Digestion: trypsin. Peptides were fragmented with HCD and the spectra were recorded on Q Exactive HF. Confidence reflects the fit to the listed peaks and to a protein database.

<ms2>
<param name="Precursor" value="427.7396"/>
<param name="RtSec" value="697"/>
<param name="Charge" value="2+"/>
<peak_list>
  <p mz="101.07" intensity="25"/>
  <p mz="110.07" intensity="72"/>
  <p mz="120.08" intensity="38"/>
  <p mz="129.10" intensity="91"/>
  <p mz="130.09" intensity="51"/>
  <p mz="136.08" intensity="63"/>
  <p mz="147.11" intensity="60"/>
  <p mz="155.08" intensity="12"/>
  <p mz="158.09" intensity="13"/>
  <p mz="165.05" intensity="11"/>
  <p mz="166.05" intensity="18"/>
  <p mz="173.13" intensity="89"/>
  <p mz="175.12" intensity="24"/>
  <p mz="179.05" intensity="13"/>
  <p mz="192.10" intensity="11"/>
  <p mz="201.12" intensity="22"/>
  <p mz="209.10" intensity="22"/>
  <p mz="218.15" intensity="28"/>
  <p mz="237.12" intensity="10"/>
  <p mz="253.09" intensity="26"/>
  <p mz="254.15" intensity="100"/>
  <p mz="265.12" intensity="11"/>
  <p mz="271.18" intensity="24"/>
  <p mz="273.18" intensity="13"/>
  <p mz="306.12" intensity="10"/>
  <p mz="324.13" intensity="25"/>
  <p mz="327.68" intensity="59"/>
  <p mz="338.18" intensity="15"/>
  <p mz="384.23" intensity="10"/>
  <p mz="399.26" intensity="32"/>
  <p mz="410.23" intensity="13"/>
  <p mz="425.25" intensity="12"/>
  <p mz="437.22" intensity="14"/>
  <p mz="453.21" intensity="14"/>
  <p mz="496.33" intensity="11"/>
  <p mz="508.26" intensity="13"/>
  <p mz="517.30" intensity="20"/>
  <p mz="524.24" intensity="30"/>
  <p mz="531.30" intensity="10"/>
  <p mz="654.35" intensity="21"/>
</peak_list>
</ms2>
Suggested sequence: SLHDAIAK
P(correct): 99%
Not ruled out: nothing close
Modified residues: none; Formula: C37H63N11O12; Calculated mass: 853.4658 Da; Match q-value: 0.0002; Observed mass: 853.465 Da; Order taken from the database: none
Ions assigned: [(110.07, "H immonium"), (129.10, "y1-18"), (130.09, "y1-17"), (147.11, "y1"), (173.13, "a2"), (201.12, "b2"), (218.15, "y2"), (253.09, "HD internal"), (324.13, "HDA internal"), (327.68, "y6^2"), (338.18, "b3"), (384.23, "y7^2"), (437.22, "LHDA internal"), (453.21, "b4"), (517.30, "y5"), (524.24, "b5"), (654.35, "y6")]